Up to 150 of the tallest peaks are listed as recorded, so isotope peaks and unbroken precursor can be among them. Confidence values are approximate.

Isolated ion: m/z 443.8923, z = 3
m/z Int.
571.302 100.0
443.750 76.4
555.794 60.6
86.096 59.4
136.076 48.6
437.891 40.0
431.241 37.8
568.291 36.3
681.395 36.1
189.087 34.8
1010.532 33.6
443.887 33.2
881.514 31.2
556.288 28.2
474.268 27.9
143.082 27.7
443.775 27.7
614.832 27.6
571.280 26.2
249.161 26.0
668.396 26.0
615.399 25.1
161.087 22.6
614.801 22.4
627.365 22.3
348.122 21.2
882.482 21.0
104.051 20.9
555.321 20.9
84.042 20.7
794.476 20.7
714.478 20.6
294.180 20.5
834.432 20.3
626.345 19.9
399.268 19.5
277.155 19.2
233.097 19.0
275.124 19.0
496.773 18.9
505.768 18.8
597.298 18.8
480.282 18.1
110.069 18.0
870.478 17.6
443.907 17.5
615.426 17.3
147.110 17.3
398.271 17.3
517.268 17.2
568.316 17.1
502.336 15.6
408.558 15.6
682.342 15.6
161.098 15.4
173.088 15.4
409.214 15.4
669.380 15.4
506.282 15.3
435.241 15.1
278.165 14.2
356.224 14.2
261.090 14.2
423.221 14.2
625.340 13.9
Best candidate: TSMESLIHHFK, probability 99%
Modified residues: none
Formula: C59H92N16O17S
Error: +0.3 ppm
Backbone bonds with an ion: 9 of 10
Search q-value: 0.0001
From protein: NADH dehydrogenase [ubiquinone] iron-sulfur protein 2, mitochondrial (NDUFS2, O75306)
Organism: Homo sapiens
Precursor neutral mass: 1328.655 Da
Order not shown by the fragments: F10-K11
Marked peaks: immonium L/I = 86.096 | immonium M = 104.051 | immonium H = 110.069 | b2 = 189.087 | y2-NH3 = 277.155 | y2 = 294.180 | internal SME = 348.122 | y3 = 431.241 | prec-H2O+++ = 437.891 | y8-H2O++ = 496.773 | y8++ = 505.768 | y4 = 568.291 | y9++ = 571.302 | y10++ = 614.801 | y5 = 681.395 | y6 = 794.476 | y7 = 881.514 | y8 = 1010.532

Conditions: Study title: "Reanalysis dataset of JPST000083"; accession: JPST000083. The material is from Homo sapiens. Conditions of this sample: strain: 414C2 induced pluripotent stem cell line; material: cells. Protease used: trypsin. Measurements were performed with TripleTOF 5600 as the instrument.